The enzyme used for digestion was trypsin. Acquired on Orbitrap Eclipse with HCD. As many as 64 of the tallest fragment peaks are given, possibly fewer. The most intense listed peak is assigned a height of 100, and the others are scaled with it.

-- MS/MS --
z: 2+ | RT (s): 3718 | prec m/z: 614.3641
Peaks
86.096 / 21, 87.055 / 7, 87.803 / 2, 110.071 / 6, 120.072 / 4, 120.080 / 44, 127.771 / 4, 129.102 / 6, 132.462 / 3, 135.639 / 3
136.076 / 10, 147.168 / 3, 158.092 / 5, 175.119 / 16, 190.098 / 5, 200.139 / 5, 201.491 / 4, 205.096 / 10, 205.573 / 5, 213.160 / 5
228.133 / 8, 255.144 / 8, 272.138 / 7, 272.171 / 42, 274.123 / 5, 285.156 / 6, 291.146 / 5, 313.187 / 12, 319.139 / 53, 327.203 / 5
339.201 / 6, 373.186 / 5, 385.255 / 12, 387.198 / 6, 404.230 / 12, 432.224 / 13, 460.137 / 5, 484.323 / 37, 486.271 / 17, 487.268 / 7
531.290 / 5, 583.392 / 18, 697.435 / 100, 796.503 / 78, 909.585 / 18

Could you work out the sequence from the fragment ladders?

The precursor ion at m/z 614.3641 carries charge 2+, so its neutral mass is 1226.714 Da.

For the y series, read from the C-terminus and start from water plus a proton (19.018):
y1 175.119: +156.101 = R
y2 272.171: +97.052 = P
y3 385.255: +113.084 = L/I
y4 484.323: +99.068 = V
y5 583.392: +99.069 = V
y6 697.435: +114.043 = N
y7 796.503: +99.068 = V
y8 909.585: +113.082 = L/I
MH+ exceeds the last y ion by 318.14, corresponding to a stretch that the mass alone does not identify

For the b series, read from the N-terminus and start from a proton (1.007):
b2 205.096: +204.089 = a gap that may be F + G (this step gives no order)
b3 319.139: +114.043 = N
b4 432.224: +113.085 = L/I
b5 531.290: +99.066 = V

Combined: [204.089]NLVNVVLPR. These steps give only the mass of each gap. L is written for L/I.

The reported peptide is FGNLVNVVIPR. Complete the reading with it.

The gap of 204.089 is FG, calculated 204.090.
The peptide's calculated mass is 1226.714 Da.

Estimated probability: 0.99
Peak annotations: y6 = 697.44, y7 = 796.50, b3 = 319.14, Imm-F = 120.08, y2 = 272.17, y4 = 484.32, Imm-L/I = 86.10, y5 = 583.39, y8 = 909.59, y1 = 175.12, b4 = 432.22, y3 = 385.26, a4 = 404.23, VNV internal = 313.19, b2 = 205.10, y2-17 = 255.14, NL internal = 228.13, Imm-N = 87.06, GNL internal = 285.16, NLV internal = 327.20, a3 = 291.15, b5 = 531.29, y1-17 = 158.09, NL-28 internal = 200.14, LV internal = 213.16